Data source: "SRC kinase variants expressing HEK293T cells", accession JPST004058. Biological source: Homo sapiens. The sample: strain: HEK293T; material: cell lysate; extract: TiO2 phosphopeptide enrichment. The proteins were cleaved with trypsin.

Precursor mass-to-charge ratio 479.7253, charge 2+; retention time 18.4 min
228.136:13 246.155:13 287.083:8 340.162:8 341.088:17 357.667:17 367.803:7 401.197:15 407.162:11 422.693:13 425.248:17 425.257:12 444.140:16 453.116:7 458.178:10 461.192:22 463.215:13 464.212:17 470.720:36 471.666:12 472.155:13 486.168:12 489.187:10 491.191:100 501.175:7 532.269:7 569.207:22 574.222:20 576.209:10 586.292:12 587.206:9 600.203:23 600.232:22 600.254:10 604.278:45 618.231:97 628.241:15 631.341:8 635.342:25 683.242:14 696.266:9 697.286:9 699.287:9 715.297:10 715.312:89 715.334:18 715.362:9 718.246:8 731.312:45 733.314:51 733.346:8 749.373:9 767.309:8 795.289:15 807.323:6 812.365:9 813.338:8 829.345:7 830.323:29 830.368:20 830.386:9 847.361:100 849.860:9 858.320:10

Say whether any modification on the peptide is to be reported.
Yes, namely phosphorylation on Y5.

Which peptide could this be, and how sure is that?
1. QVIEY(+79.97)AR (high)

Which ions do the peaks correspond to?
246.16 y2 +AR
489.19 y3 +Y(+79.97)
618.23 y4 +E
731.31 y5 +I
830.39 y6 +V
228.14 b2 +QV
472.16 y3-NH3
812.37 y6-H2O
696.27 b5-NH3
767.31 b6-NH3
470.72 p-H2O++
486.17 internal IEY(+79.97)